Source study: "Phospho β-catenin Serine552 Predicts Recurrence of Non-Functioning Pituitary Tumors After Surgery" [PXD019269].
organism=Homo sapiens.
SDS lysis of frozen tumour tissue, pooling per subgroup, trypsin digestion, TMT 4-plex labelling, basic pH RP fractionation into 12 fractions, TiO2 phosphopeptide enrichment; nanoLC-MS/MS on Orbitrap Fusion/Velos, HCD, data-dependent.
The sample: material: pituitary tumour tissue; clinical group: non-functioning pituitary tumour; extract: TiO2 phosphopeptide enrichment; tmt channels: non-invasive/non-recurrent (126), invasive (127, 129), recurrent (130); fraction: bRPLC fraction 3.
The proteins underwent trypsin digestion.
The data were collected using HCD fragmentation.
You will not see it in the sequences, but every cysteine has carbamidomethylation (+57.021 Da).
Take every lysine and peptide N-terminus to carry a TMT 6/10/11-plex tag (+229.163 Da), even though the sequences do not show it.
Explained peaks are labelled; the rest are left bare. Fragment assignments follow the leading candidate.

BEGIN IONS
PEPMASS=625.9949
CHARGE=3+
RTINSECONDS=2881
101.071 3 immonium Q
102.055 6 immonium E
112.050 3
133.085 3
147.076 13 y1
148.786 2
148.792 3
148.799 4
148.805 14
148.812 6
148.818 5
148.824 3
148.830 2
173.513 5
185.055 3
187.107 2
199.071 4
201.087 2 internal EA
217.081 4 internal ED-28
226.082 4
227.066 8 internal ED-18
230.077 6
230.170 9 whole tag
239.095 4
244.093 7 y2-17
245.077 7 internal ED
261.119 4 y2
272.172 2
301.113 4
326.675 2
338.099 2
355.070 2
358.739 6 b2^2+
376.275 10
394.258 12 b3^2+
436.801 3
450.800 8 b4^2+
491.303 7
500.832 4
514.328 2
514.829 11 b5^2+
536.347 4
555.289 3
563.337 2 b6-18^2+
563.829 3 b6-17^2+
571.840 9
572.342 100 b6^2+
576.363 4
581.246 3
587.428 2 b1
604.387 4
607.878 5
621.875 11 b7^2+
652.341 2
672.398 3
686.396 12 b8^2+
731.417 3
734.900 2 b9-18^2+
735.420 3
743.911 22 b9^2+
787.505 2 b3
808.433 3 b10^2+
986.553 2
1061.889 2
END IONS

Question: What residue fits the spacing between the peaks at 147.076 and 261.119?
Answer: Observed difference: 114.043. Matching residue: asparagine (N). Residue mass: 114.043.

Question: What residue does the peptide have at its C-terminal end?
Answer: Q, glutamine.

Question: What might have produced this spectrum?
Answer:
1. KEALQDVEDENQ	0.99

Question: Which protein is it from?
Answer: 14-3-3 protein epsilon (YWHAE, P62258), residues 244 to 255.

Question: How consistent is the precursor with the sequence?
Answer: Calculated m/z: 625.9949; error: +0.1 ppm.

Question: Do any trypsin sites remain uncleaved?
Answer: Total missed: 1 (after K1).